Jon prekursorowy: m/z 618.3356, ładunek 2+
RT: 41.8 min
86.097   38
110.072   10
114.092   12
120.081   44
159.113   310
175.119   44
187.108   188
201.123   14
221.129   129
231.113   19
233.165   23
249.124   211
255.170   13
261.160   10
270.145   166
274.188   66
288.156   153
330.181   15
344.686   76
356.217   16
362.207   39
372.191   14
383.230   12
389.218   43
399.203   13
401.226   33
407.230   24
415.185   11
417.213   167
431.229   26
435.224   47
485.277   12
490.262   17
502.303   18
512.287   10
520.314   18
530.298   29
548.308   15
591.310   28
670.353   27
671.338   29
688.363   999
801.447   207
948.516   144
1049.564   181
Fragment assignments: imm L/I = 86.097 | imm F = 120.081 | a2+ = 159.113 | y1+ = 175.119 | b2+ = 187.108 | internal-VT = 201.123 | internal-TF-CO = 221.129 | internal-TF-H2O = 231.113 | internal-FL-CO = 233.165 | internal-TF = 249.124 | internal-FL = 261.160 | b3-H2O+ = 270.145 | y2+ = 274.188 | b3+ = 288.156 | y6++ = 344.686 | internal-TFL = 362.207 | y7++ = 401.226 | a4+ = 407.230 | internal-PTSE = 415.185 | b4-H2O+ = 417.213 | b4+ = 435.224 | y4+ = 490.262 | a5+ = 520.314 | b5-H2O+ = 530.298 | b5+ = 548.308 | y5+ = 591.310 | y6-H2O+ = 670.353 | y6-NH3+ = 671.338 | y6+ = 688.363 | y7+ = 801.447 | y8+ = 948.516 | y9+ = 1049.564
Interpretation: SVTFLPTSEVR
Estimated probability: 99%
Modified residues: none | Monoisotopic mass: 1234.6558 Da | Mass error: +0.7 ppm | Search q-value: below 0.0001 | Neutral mass: 1234.657 Da

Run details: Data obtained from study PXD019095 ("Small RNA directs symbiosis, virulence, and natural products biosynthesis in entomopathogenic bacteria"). The sample under study is from Photorhabdus laumondii. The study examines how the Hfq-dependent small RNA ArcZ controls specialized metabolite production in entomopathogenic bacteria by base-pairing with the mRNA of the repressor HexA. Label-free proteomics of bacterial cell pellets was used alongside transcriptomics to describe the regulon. Enzyme: trypsin. Measurements were performed with Q Exactive as the instrument.